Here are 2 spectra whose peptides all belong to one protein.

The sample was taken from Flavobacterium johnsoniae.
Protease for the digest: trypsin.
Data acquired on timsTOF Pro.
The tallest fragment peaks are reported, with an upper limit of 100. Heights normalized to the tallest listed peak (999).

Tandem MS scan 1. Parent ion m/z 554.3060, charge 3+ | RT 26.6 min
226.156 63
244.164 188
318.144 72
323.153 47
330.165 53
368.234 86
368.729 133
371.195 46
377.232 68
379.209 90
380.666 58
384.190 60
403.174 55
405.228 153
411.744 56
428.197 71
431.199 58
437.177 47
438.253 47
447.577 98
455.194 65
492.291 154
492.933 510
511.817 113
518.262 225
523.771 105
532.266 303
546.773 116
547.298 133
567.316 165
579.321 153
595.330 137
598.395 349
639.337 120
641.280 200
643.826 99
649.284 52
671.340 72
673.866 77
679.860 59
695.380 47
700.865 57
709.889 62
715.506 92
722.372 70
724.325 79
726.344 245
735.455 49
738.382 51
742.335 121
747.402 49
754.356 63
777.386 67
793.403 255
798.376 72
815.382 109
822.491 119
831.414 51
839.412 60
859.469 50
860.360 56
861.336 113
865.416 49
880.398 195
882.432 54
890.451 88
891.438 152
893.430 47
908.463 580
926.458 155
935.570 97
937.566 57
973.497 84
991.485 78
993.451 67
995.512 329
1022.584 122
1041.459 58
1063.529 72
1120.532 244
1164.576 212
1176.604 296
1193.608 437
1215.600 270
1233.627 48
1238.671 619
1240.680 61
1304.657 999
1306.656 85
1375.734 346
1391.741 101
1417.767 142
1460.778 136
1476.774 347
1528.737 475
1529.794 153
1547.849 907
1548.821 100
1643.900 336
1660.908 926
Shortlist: {"IATHSESLSHLQIPK": "very strong"}
Labelled peaks: [(244.164, "y2"), (598.395, "y5"), (735.455, "y6"), (368.234, "y6++"), (822.491, "y7"), (411.744, "y7++"), (935.570, "y8"), (1022.584, "y9"), (1238.671, "y11"), (1375.734, "y12"), (1476.774, "y13"), (492.933, "y13+++"), (726.344, "b7"), (839.412, "b8"), (926.458, "b9"), (1063.529, "b10"), (532.266, "b10++"), (1176.604, "b11"), (1304.657, "b12"), (1417.767, "b13"), (226.156, "y2-H2O"), (567.316, "y10-H2O++"), (679.860, "y12-NH3++"), (1529.794, "y14-H2O"), (405.228, "b4-H2O"), (908.463, "b9-H2O"), (643.826, "b12-H2O++"), (700.865, "b13-NH3++"), (1660.908, "parent"), (330.165, "internal ESL"), (379.209, "internal HLQ"), (492.291, "internal HLQI")]

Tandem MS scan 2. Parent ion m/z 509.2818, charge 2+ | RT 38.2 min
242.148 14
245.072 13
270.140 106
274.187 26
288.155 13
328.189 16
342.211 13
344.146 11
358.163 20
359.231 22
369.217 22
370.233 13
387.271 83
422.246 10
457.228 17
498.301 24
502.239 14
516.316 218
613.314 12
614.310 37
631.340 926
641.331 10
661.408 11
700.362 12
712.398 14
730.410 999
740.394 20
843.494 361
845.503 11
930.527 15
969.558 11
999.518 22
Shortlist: {"SSLVDELVR": "very strong"}
Labelled peaks: [(274.187, "y2"), (387.271, "y3"), (516.316, "y4"), (631.340, "y5"), (730.410, "y6"), (843.494, "y7"), (422.246, "y7++"), (930.527, "y8"), (288.155, "b3"), (498.301, "y4-H2O"), (614.310, "y5-NH3"), (712.398, "y6-H2O"), (369.217, "b4-H2O"), (328.189, "internal LVD"), (344.146, "internal VDE"), (358.163, "internal DEL"), (457.228, "internal LVDE")]

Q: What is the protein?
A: Fused isobutyryl-CoA mutase (icmF, A0A1J7CIH4).

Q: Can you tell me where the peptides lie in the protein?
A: SSLVDELVR (210-218), IATHSESLSHLQIPK (548-562).

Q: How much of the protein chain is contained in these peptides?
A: Sequence coverage is 2% (24 of 1146 residues).